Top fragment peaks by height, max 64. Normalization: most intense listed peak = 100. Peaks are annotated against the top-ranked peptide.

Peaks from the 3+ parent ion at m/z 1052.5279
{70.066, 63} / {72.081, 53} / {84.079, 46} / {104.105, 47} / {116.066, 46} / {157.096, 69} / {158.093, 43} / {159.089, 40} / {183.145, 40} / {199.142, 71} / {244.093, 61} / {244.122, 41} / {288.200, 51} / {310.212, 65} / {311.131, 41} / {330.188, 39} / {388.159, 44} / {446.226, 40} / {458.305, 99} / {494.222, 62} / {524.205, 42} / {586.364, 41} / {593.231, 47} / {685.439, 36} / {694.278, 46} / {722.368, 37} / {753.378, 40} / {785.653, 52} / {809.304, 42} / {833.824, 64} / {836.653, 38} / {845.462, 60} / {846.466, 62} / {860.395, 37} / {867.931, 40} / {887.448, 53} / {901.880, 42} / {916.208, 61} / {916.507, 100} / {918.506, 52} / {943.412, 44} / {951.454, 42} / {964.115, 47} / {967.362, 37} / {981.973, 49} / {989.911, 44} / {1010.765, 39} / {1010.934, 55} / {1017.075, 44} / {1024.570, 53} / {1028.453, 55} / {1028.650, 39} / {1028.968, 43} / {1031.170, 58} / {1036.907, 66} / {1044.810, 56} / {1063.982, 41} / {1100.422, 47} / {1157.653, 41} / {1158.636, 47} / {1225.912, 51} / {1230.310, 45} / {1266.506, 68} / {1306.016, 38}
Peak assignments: y2 +LR 288.200; y4 +GI 458.305; y5 +Q 586.364; y6 +V 685.439; y7 +C(cam) 845.462; y8 +A 916.507; y11 +GAL 1157.653; b2 +NE 244.093; b4 +WY 593.231; b5 +T 694.278; b6 +D 809.304; b9 +GFS 1100.422; y1-NH3 158.093; internal PIV 310.212; internal C(cam)VQ 388.159; immonium P 70.066; immonium V 72.081; immonium W 159.089; y7 M+1 846.466
Candidate: NEWYTDGFSGTSSASPIVVGALAC(cam)VQGILR
ID confidence: fairly confident
Lower-ranked matches: none in contention
Calculated mass: 3154.5393 Da
Precursor error: +7.1 ppm
Bond coverage: 12 of 29

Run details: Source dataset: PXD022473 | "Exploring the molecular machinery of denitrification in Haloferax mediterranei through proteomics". Organism: Haloferax mediterranei ATCC 33500. Sample conditions: strain: R-4 (ATCC 33500); material: membrane fraction (detergent micelles); genotype: wild type; treatment: anaerobic with 50 mM nitrate (denitrifying); time: 6 days anaerobic incubation; medium: 20% salt water with 0.5% yeast extract; extract: Triton X-100 solubilised membrane proteins; method: reversed-phase peptide LC, positive ESI QTOF, Auto MS/MS. Protein cleavage by trypsin. The fragmentation method was CID.